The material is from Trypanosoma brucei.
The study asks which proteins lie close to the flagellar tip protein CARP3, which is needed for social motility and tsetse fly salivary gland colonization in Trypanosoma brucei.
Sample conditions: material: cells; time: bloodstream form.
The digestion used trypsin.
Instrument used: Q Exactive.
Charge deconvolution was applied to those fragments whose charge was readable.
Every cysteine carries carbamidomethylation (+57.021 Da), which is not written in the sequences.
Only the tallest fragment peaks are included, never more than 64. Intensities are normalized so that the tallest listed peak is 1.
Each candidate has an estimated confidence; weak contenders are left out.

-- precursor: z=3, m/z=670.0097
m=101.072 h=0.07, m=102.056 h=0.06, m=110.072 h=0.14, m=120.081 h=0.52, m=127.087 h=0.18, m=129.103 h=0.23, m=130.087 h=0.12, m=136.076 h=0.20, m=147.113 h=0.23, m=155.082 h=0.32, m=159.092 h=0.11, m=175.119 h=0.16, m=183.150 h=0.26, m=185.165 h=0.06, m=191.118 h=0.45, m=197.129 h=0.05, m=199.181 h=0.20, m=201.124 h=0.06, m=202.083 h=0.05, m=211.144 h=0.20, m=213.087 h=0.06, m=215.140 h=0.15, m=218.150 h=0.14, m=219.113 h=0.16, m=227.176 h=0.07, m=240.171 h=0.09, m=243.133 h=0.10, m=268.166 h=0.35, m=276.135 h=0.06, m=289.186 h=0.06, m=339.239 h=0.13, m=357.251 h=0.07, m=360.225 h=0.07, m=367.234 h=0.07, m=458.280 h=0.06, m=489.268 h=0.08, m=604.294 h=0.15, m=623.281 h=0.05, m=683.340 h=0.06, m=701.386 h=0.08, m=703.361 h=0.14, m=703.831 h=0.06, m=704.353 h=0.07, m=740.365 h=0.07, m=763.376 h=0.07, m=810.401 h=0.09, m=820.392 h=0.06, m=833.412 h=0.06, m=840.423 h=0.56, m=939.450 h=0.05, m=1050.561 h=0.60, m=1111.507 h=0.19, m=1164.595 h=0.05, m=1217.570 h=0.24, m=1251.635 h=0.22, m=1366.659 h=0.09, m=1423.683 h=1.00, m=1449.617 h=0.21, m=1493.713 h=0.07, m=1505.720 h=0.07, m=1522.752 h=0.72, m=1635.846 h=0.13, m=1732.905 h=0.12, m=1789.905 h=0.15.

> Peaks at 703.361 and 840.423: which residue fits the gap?
That is a gap of 137.062, so it matches histidine (H) (residue mass 137.059).

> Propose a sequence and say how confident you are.
AFGPLVGDSNPIHVDEAAAK
Estimated probability: 99%

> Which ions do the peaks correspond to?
{"1423.683": "y14", "1522.752": "y15", "1050.561": "y10", "840.423": "y8", "120.081": "immonium F", "191.118": "a2", "268.166": "internal GPL", "155.082": "internal GP", "183.150": "internal PL-CO", "147.113": "y1", "129.103": "y1-H2O", "1251.635": "y12", "211.144": "internal PL", "127.087": "internal GP-CO", "219.113": "b2", "1789.905": "y18", "604.294": "y6", "218.150": "y2", "110.072": "immonium H", "703.361": "y7", "1635.846": "y16", "130.087": "y1-NH3", "1732.905": "y17", "1366.659": "y13", "489.268": "y5", "360.225": "y4", "1505.720": "y15-NH3", "367.234": "internal GPLV", "102.056": "immonium E", "289.186": "y3", "276.135": "b3", "703.831": "y14-NH3²⁺", "201.124": "y2-NH3", "202.083": "internal SN", "1164.595": "y11"}